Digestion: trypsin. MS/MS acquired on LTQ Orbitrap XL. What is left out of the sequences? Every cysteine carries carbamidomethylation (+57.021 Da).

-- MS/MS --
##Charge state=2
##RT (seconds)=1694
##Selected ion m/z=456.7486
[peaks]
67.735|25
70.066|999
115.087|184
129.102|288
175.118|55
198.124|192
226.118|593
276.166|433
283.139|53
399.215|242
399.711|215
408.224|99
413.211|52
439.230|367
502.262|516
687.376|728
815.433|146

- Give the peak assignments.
  y1 +R (175.118) | y2 +T (276.166) | y4 +PE (502.262) | y6 +GK (687.376) | y7 +Q (815.433) | y7++ (408.224) | b2 +PQ (226.118) | b3 +G (283.139) | y7-H2O++ (399.215) | y7-NH3++ (399.711) | a2 (198.124) | P immonium (70.066)

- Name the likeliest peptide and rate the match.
  PQGKPETR
Confidence in the match: 99%
Other candidates: nothing close

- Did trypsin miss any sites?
  None were missed.

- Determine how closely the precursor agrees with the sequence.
  That is an error of +0.2 ppm, since the calculated m/z is 456.7485.